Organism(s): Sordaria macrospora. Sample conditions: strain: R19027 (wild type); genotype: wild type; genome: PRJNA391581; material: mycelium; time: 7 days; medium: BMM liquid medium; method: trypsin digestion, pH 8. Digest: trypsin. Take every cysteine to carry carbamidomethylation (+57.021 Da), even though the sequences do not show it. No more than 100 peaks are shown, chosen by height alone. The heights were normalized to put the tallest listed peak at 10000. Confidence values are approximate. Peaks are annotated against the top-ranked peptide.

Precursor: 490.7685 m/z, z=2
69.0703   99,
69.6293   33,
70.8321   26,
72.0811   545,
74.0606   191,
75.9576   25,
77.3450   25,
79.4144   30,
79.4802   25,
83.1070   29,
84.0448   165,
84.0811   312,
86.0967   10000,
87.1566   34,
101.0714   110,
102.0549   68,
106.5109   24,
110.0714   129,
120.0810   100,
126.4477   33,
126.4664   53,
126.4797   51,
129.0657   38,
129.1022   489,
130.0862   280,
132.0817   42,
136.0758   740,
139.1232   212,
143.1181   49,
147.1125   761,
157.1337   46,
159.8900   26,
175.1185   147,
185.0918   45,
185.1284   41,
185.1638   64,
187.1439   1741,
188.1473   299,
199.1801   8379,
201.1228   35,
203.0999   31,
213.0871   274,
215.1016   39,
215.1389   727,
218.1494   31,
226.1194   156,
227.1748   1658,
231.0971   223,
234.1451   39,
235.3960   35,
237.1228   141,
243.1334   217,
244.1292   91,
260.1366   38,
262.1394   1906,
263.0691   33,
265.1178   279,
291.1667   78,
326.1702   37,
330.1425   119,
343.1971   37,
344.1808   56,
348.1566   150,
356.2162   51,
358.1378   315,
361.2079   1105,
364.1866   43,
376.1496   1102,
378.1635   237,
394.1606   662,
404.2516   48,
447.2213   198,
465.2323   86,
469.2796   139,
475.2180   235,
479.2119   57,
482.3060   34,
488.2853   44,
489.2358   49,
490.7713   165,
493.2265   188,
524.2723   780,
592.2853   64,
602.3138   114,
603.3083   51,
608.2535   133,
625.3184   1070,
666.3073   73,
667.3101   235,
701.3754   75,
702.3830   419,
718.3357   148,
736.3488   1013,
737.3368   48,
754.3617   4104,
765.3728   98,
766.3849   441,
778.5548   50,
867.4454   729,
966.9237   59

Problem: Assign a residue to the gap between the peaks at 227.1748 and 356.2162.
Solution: The spacing comes out at 129.0414. That corresponds to glutamate (E), residue mass 129.0426.

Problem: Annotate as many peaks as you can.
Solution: 86.0967 -> immonium L/I, 199.1801 -> a(2), 754.3617 -> y(6), 262.1394 -> y(2), 227.1748 -> b(2), 361.2079 -> y(3), 376.1496 -> int ETY-18, 625.3184 -> y(5), 736.3488 -> y(6)-18, 524.2723 -> y(4), 147.1125 -> y(1), 136.0758 -> immonium Y, 867.4454 -> y(7), 215.1389 -> int IE-28, 394.1606 -> int ETY, 72.0811 -> immonium V, 129.1022 -> y(1)-18, 84.0811 -> immonium K-17, 130.0862 -> y(1)-17, 265.1178 -> int TY, 213.0871 -> int ET-18, 378.1635 -> int YVD, 231.0971 -> int ET, 243.1334 -> int IE, 74.0606 -> immonium T, 493.2265 -> int ETYV, 84.0448 -> immonium E-18, 490.7713 -> p^2, 237.1228 -> int TY-28, 602.3138 -> b(5)-18, 244.1292 -> y(2)-18, 102.0549 -> immonium E, 479.2119 -> int TYVD, 344.1808 -> y(3)-17, 356.2162 -> b(3), 737.3368 -> y(6)-17, 364.1866 -> int TYV, 215.1016 -> int VD, 343.1971 -> y(3)-18

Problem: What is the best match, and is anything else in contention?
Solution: LIETYVDK
How sure: 0.99
Close rivals: none

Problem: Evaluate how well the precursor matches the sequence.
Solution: -0.2 ppm, based on a calculated m/z of 490.7686.

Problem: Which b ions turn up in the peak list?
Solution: b2 and b3.